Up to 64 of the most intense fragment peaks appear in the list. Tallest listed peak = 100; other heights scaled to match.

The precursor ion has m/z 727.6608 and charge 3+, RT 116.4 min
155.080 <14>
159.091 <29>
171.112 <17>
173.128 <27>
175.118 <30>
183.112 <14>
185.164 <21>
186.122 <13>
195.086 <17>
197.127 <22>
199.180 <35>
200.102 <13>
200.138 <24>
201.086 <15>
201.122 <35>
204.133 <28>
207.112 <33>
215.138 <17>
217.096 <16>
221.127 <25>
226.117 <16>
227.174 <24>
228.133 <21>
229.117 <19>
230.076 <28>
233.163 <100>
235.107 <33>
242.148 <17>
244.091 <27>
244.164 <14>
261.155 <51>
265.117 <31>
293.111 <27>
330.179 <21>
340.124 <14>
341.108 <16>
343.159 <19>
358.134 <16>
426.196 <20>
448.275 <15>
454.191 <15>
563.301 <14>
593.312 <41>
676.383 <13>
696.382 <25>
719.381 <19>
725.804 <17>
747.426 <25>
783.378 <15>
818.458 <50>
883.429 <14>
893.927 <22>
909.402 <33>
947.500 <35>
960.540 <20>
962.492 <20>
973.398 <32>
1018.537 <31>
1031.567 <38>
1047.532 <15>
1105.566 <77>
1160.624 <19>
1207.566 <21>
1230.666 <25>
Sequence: FIQDNIFGIC(cam)PHM(ox)TDDNK - 0.60
Fragment matches:
y8 973.398
y12++ 725.804
b2 261.155
y8-CH4SO 909.402
a2 233.163
Probable co-eluting peptide: FSISAEAALDSTLK, charge 2, m/z 726.88; its peaks: b2 235.107, y4 448.275, y5 563.301, y6 676.383, y7 747.426, y8 818.458, y9 947.500, y10 1018.537, y11 1105.566

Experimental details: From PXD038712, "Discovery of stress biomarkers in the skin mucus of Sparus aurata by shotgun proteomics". Species: Sparus aurata. Recorded for this sample: material: skin mucus; treatment: hypoxia. Proteins were digested with trypsin. Acquired on Q Exactive.